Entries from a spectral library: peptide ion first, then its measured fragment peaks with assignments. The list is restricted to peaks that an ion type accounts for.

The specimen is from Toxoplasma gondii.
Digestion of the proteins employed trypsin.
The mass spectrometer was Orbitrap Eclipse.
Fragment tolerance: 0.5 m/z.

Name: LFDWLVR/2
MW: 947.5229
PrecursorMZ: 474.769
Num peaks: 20
120.12 56 imm F
158.06 2 y1-NH3
159.11 5 imm W
175.12 17 y1
233.19 55 a2
257.18 4 y2-NH3
261.17 9 b2
274.20 10 y2
370.28 3 y3-NH3
376.28 6 b3
387.26 13 y3
388.25 2 y3 isotope
465.99 2 precursor-H2O++
573.43 50 y4
574.41 18 y4 isotope
671.48 3 y5-NH3
688.49 100 y5
689.45 38 y5 isotope
835.54 38 y6
836.53 20 y6 isotope
ID confidence: confident, 99%

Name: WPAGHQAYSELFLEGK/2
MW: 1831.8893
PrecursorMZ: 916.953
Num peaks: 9
120.05 58 imm F
129.19 43 y1-H2O
204.18 100 y2
446.24 44 y4
549.17 39 b5
593.16 49 y5
706.51 47 y6
907.86 57 precursor-H2O++
1156.81 40 y10
ID confidence: confident, 99%

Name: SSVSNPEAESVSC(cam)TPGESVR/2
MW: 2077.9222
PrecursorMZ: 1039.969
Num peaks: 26
175.12 29 b2 or y1
256.14 35 b3-H2O or y2-H2O
274.18 14 b3 or y2
343.21 13 b4-H2O
361.24 34 b4 or y3
457.27 13 b5-H2O
627.38 11 y6-NH3
644.38 81 y6
645.38 26 y6 isotope
745.53 28 y7
803.08 20 y15++
905.55 28 y8
992.54 100 y9
993.55 42 y9 isotope
1091.61 32 y10
1092.60 12 y10 isotope
1178.66 72 y11
1179.69 46 y11 isotope
1289.71 11 y12-H2O
1307.73 45 y12
1308.70 32 y12 isotope
1378.75 43 y13
1379.80 30 y13 isotope
1507.79 12 y14
1604.88 83 y15
1605.90 75 y15 isotope
ID confidence: confident, 99%